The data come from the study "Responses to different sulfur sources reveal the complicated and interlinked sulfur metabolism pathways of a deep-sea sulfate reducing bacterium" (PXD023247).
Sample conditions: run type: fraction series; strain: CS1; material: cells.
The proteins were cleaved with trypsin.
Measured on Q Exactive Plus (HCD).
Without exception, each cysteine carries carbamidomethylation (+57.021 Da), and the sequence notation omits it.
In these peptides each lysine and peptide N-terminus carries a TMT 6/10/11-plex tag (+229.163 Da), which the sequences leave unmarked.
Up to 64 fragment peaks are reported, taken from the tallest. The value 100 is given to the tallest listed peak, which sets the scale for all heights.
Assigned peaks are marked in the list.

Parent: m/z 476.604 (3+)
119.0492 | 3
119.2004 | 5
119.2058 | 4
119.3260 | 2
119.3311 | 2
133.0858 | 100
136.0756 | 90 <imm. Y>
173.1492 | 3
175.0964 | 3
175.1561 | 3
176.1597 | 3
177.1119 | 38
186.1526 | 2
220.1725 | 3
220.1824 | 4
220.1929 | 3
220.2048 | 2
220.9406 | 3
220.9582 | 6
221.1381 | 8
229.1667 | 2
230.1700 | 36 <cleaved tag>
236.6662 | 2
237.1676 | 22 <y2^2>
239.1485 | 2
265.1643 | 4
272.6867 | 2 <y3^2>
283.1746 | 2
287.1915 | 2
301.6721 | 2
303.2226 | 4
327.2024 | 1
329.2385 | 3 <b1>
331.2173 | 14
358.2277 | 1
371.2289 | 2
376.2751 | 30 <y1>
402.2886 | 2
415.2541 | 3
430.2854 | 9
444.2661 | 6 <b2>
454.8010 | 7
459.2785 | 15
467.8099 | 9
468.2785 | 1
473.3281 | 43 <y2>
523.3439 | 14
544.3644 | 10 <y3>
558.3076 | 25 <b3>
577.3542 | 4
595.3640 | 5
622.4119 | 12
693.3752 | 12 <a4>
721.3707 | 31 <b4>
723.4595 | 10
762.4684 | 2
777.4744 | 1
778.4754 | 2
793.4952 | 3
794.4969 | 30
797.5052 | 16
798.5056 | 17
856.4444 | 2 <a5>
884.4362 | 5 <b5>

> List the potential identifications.
  VDNYYAPK | confident

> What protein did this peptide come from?
dTDP-4-dehydrorhamnose 3,5-epimerase (rfbC, A0A6P1ZQ69), residues 133 to 140.

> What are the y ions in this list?
y1, y2 and y3.

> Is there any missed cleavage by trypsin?
It has none.

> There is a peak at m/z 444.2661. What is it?
Identity of m/z 444.2661: b2 - the first 2 residues (VD), charge 1+.